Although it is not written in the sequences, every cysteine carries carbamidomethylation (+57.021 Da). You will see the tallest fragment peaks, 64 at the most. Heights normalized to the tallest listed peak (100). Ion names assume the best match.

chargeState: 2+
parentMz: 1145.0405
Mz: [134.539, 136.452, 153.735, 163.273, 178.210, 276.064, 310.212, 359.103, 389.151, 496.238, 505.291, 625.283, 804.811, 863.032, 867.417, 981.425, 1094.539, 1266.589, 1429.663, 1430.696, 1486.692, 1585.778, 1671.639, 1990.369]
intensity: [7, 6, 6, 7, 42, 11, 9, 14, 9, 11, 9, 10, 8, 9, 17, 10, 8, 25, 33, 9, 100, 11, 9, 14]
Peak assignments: 276.064 CD internal; 310.212 b3-18; 389.151 ICD internal; 496.238 y4; 625.283 y5; 867.417 y7; 981.425 y17^2; 1094.539 y9; 1266.589 y11; 1429.663 y12; 1486.692 y13; 1585.778 y14
Putative peptide: LTICDTVGYGDQVNKEDSFK 0.90
Modified residues: only the fixed ones | Molecular formula: C98H153N25O36S | Error: +1.5 ppm | Intensity explained: 65% | Bond coverage: 9 of 19 | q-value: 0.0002 | Measured neutral mass: 2288.066 Da | Residues whose order the peaks leave open: L1-I3, C4-T6, G10-D11, Q12-V13, N14-K15, D17-K20

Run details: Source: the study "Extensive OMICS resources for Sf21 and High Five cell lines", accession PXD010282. The study covers Spodoptera frugiperda and Trichoplusia ni. Sample conditions: strain: High Five; material: cells; extract: tryptic peptides, high pH reversed-phase prefractionated; method: MaxQuant Andromeda peak list, HCD FTMS. Protease used: trypsin. Where isotope peaks gave a fragment's charge, it was converted to its singly charged m/z.